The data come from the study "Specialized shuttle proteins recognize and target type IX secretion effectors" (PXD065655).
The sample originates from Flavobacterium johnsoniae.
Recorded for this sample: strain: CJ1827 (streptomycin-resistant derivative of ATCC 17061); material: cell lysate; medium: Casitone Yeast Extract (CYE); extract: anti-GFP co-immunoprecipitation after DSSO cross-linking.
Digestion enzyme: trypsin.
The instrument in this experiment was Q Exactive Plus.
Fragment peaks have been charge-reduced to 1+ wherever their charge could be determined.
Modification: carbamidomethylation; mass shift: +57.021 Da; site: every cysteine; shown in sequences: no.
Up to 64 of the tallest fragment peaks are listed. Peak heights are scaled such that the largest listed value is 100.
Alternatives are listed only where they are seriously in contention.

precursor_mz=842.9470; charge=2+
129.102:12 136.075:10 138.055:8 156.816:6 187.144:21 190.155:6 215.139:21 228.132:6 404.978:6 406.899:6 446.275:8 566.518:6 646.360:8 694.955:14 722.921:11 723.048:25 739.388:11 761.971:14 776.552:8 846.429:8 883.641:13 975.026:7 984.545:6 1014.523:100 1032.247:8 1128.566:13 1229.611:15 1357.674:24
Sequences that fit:
1. TLIGATNPAEAAEGTIR 99%
Mods: none; Elemental formula: C71H121N21O26; Precursor mass error: +0.2 ppm; Backbone bonds with an ion: 8 of 16; Protein: Nucleoside diphosphate kinase (ndk, A5F9Z6); Precursor neutral mass: 1683.879 Da; Order taken from the database: T1-L2, G4-A5, P8-A9, E10-A11, A12-E13, G14-R17
Annotation:
129.102 12 unknown
136.075 10 unknown
138.055 8 unknown
156.816 6 unknown
187.144 21 a2
190.155 6 unknown
215.139 21 b2
228.132 6 unknown
404.978 6 unknown
406.899 6 unknown
446.275 8 y4
566.518 6 unknown
646.360 8 y6
694.955 14 unknown
722.921 11 unknown
723.048 25 unknown
739.388 11 unknown
761.971 14 unknown
776.552 8 unknown
846.429 8 y8
883.641 13 unknown
975.026 7 unknown
984.545 6 unknown
1014.523 100 y10
1032.247 8 unknown
1128.566 13 y11
1229.611 15 y12
1357.674 24 y14